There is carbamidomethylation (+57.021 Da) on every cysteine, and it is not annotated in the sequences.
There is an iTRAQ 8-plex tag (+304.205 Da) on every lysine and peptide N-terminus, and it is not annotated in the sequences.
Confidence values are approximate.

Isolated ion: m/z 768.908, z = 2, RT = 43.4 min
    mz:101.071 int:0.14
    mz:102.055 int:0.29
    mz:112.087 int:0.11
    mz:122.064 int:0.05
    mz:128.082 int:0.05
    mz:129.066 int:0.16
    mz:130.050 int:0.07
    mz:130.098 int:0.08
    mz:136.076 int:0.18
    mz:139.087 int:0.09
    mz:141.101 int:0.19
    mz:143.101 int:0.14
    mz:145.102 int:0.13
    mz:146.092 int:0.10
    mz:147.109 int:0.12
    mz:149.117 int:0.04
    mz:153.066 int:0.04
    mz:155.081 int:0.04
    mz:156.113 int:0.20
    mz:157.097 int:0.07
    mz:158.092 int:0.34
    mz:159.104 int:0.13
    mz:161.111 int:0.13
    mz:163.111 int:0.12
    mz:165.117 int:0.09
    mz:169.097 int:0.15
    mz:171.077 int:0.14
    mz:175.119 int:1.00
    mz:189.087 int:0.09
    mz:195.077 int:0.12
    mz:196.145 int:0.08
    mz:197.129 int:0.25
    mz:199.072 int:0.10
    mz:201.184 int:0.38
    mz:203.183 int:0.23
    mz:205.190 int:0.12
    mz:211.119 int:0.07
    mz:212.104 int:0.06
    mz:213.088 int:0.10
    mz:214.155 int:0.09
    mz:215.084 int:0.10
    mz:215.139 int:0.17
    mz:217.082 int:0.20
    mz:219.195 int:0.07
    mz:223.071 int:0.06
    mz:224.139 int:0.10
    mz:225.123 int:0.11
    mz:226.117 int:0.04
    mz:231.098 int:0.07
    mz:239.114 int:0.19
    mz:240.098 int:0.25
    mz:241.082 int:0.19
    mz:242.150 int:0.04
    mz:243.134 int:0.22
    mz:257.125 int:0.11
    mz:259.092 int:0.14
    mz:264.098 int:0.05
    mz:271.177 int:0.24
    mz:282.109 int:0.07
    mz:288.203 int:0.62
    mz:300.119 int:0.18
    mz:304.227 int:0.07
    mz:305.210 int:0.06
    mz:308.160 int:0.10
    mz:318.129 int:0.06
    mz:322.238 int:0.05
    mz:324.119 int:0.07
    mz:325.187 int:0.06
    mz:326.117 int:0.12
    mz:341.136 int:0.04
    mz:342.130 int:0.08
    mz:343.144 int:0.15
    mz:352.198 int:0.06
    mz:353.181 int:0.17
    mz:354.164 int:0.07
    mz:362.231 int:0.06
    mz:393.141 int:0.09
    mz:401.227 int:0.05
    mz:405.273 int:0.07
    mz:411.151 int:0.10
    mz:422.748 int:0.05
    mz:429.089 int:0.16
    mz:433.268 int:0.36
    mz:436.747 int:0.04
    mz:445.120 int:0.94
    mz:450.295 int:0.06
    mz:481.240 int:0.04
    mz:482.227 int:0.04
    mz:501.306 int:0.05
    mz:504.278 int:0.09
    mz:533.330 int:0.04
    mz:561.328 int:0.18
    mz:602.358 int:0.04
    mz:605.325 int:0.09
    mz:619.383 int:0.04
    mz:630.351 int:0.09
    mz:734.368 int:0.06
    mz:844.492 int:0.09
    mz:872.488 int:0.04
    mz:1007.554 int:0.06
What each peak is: 175.12 -> y1, 288.20 -> y2, 433.27 -> b1, 158.09 -> y1-NH3, 102.06 -> imm(E), 271.18 -> y2-NH3, 561.33 -> b2, 300.12 -> int(ETS-H2O), 101.07 -> imm(Q), 112.09 -> imm(R-NH3), 605.33 -> y5, 504.28 -> y4, 405.27 -> a1, 318.13 -> int(ETS), 305.21 -> intact tag, 734.37 -> y6, 533.33 -> a2
Assignment: QQLEETSEIR (almost certain)
Modified residues: only the fixed ones
Monoisotopic mass: 1535.8098 Da
Share of listed intensity explained: 29%
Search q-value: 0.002
From protein: Microtubule-actin cross-linking factor 1 (Macf1, D3ZHV2)
Protein positions: 2659-2668
Observed mass: 1535.801 Da
Residues the ladder does not order: L3-E4, S7-E8

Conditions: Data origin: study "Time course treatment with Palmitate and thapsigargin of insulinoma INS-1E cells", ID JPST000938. Organism(s): Rattus rattus. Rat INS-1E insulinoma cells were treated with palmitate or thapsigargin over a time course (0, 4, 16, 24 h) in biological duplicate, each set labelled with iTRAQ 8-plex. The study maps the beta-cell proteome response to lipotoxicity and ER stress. Sample conditions: material: INS-1E insulinoma cells; strain: INS-1E. Enzyme: trypsin. Acquisition details: instrument LTQ Orbitrap Velos, fragmentation HCD.